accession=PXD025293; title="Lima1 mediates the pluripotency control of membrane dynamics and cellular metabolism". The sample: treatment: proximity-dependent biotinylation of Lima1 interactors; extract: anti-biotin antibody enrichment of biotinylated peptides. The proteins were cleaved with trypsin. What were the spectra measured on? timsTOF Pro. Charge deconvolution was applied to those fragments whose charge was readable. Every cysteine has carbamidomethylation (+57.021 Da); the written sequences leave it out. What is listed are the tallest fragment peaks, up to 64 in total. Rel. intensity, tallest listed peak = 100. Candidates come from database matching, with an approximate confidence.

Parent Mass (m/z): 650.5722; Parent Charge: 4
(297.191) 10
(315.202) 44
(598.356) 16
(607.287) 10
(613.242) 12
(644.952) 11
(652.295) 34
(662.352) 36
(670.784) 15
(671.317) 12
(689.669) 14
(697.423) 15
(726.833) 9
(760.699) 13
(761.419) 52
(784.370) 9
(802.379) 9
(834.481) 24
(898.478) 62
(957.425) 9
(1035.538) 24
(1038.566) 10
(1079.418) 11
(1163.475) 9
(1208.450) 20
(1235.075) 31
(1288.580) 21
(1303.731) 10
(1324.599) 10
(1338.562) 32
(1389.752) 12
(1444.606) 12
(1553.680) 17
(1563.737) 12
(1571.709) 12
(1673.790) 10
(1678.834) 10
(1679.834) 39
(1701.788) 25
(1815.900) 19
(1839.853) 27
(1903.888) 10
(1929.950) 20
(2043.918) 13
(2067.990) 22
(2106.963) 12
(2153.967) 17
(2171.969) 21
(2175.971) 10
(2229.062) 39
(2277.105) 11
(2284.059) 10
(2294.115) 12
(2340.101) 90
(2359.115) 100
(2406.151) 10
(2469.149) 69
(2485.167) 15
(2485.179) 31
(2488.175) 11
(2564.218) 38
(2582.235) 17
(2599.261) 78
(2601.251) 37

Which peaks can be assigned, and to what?
315.20 is y3 +PAK, 662.35 is y6 +SM(ox)I, 761.42 is y7 +V, 898.48 is y8 +H, 1035.54 is y9 +H, 1678.83 is y14, 1815.90 is y15 +H, 1929.95 is y16 +N, 689.67 is y17+++ +H, 784.37 is b6, 1338.56 is b10, 1701.79 is b13 +ILH, 2171.97 is b17, 297.19 is y3-H2O, 598.36 is y6-CH4SO, 697.42 is y7-CH4SO, 834.48 is y8-CH4SO, 2294.12 is y19-CH4SO, 2340.10 is y19-H2O, 2469.15 is y20-NH3, 1235.08 is y20-NH3++, 2153.97 is b17-H2O, 1673.79 is a13, 2599.26 is precursor

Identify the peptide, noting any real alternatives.
* LQQYHNHCQEILHHVSM(ox)IPAK	99%

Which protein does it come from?
Zinc phosphodiesterase ELAC protein 2 (Elac2, Q80Y81), residues 584 to 604.